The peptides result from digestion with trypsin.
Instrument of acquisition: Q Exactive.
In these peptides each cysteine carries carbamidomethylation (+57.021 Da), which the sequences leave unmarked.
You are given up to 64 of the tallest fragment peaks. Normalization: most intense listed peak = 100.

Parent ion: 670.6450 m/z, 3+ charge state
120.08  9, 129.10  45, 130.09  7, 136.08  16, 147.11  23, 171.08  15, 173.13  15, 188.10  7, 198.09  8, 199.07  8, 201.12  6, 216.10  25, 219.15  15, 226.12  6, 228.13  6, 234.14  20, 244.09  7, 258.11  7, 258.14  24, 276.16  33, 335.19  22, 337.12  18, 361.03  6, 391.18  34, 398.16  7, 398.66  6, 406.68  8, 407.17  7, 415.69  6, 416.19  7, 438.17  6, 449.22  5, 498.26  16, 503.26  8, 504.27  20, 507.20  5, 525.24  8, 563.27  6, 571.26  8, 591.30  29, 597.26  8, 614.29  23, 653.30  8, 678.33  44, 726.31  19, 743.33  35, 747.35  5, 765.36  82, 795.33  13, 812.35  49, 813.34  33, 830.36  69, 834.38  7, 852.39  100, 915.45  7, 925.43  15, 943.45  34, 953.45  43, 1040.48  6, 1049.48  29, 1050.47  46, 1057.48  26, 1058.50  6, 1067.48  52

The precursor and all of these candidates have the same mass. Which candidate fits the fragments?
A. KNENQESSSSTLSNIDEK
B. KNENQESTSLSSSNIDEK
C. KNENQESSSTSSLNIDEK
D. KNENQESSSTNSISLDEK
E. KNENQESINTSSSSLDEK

Which one? E, KNENQESINTSSSSLDEK.

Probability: 99%
Labelled peaks: 852.39 is y8 | 765.36 is y7 | 830.36 is b7 | 1067.48 is y10 | 812.35 is b7-H2O | 1050.47 is y10-NH3 | 129.10 is y1-H2O | 678.33 is y6 | 953.45 is y9 | 743.33 is b6 | 391.18 is y3 | 943.45 is b8 | 276.16 is y2 | 591.30 is y5 | 1049.48 is y10-H2O | 1057.48 is b9 | 216.10 is int NT | 258.14 is y2-H2O | 147.11 is y1 | 614.29 is b5 | 504.27 is y4 | 726.31 is b6-NH3 | 925.43 is b8-H2O | 173.13 is int SI-CO | 525.24 is y10-H2O^2+ | 406.68 is b7-H2O^2+ | 597.26 is b5-NH3 | 571.26 is b10-NH3^2+ | 198.09 is int NT-H2O | 130.09 is y1-NH3 | 834.38 is y8-H2O | 188.10 is int NT-CO | 244.09 is int NE | 915.45 is a8 | 416.19 is b7^2+ 13C | 407.17 is b7-NH3^2+ | 258.11 is int QE | 228.13 is int IN | 415.69 is b7^2+ | 201.12 is int SI | 226.12 is b2-NH3 | 747.35 is y7-H2O